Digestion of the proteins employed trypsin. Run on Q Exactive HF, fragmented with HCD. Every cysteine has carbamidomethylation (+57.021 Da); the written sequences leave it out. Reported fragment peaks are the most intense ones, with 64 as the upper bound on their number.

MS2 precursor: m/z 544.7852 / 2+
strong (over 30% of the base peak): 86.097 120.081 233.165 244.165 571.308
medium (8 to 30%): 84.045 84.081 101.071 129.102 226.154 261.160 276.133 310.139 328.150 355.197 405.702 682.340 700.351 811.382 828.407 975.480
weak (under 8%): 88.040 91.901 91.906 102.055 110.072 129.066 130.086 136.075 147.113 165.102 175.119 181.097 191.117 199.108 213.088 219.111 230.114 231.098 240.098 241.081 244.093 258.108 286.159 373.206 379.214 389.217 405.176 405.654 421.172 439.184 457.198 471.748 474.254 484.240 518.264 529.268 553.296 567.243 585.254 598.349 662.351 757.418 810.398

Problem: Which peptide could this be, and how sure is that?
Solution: IFQEPTEPK
How sure: 0.99

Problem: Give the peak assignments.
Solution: 84.045 immonium E-H2O; 84.081 immonium K-NH3; 86.097 immonium L/I; 101.071 immonium Q; 102.055 immonium E; 120.081 immonium F; 129.102 y1-H2O; 130.086 y1-NH3; 147.113 y1; 181.097 internal PT-H2O; 199.108 internal PT; 213.088 internal TE-H2O; 226.154 y2-H2O; 230.114 internal QE-CO; 231.098 internal TE; 233.165 a2; 240.098 internal QE-H2O; 244.165 y2; 258.108 internal QE; 261.160 b2; 276.133 internal FQ; 286.159 y5++; 310.139 internal EPT-H2O; 328.150 internal EPT; 355.197 y3-H2O; 373.206 y3; 389.217 b3; 405.176 internal FQE; 405.702 y7-H2O++; 474.254 y4; 518.264 b4; 553.296 y5-H2O; 571.308 y5; 682.340 y6-H2O; 700.351 y6; 810.398 y7-H2O; 811.382 y7-NH3; 828.407 y7; 975.480 y8

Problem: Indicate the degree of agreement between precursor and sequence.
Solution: Error +0.8 ppm vs. calculated m/z 544.7848.

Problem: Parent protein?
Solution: Ribonucleoside-diphosphate reductase subunit M2 (RRM2, P31350), residues 51 to 59.

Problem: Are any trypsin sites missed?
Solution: The peptide contains none.

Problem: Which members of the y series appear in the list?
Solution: y1, y2, y3, y4, y5, y6, y7 and y8.